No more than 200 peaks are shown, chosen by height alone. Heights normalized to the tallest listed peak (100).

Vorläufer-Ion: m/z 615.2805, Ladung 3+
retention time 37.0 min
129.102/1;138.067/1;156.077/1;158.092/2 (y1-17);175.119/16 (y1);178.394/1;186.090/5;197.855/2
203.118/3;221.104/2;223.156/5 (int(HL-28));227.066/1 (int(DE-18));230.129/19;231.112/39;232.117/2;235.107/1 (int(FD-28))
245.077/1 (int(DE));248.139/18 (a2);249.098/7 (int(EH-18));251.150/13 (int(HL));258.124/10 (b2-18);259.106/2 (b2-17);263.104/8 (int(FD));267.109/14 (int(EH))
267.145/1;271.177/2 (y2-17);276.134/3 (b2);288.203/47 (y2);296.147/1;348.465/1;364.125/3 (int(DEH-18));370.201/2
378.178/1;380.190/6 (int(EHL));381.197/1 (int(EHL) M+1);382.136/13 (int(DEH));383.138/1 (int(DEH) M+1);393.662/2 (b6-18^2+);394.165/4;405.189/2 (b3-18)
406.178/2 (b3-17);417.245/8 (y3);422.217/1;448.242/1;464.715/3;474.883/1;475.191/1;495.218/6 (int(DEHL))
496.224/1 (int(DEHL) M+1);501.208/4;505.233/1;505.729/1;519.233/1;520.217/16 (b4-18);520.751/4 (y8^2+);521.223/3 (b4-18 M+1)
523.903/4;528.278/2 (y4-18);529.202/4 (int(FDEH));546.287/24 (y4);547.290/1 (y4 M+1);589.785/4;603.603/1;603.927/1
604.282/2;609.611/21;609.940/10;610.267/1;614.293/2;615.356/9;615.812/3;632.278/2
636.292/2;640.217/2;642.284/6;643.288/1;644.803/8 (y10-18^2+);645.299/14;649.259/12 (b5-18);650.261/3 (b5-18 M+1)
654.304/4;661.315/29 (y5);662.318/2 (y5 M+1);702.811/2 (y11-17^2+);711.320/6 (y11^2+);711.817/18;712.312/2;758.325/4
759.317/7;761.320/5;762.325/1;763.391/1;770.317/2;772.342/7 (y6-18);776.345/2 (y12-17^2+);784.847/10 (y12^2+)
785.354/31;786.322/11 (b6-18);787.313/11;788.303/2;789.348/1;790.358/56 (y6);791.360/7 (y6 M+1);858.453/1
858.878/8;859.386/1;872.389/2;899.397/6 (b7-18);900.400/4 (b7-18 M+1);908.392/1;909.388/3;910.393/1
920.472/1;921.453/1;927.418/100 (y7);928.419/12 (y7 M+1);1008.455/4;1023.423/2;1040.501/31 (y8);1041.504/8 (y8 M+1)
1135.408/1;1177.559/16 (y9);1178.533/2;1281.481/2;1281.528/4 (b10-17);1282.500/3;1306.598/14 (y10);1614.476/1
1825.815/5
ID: QFFDEHLHEDEEIR 0.99
Modified residues: none | Formula: C81H114N22O28 | Explained intensity: 66% | Bond coverage: 12 of 13 | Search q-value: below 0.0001 | Protein's organism: Sordaria macrospora | Neutral mass: 1842.820 Da

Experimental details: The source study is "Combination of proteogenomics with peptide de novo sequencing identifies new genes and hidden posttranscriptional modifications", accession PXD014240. Sampled organism(s): Sordaria macrospora. Conditions of this sample: strain: R19027 (wild type); genotype: wild type; genome: PRJNA391581; material: mycelium; time: 7 days; medium: BMM liquid medium; method: trypsin digestion, pH 8. Digestion enzyme: trypsin.